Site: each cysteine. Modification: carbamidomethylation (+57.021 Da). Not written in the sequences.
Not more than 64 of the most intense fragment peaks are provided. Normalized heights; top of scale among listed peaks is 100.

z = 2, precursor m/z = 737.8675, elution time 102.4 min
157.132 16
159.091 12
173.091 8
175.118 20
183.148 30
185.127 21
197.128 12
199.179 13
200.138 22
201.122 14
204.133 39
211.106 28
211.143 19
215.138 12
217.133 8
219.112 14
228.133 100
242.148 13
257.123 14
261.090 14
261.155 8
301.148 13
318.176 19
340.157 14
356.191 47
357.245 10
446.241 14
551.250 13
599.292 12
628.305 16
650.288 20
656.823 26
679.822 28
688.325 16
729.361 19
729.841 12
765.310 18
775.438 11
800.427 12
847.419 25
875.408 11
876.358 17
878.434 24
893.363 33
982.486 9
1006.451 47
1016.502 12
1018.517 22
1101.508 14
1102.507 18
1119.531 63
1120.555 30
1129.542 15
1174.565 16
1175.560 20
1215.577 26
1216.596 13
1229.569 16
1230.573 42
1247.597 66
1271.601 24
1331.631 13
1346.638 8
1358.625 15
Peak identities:
y2	204.133
y3	318.176
y5	628.305
y6	765.310
y7	893.363
y8	1006.451
y9	1119.531
y10	1247.597
y11 2+	688.325
b2	228.133
b3	356.191
b7	847.419
b10	1271.601
y3-NH3	301.148
y7-NH3	876.358
y9-H2O	1101.508
y9-NH3	1102.507
y10-H2O	1229.569
y10-NH3	1230.573
y11-NH3	1358.625
y11-NH3 2+	679.822
b2-NH3	211.106
a2	200.138
parent-NH3 2+	729.361
internal-QL	242.148
internal-QQ	257.123
First choice: VQQLLQDYFNGK with a sodium ion in place of a proton (+21.982 Da) (unlocalised) (prob. 90%)
Precursor neutral mass: 1473.720 Da

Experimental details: Proteins were proteolysed with trypsin. Spectra from Q Exactive.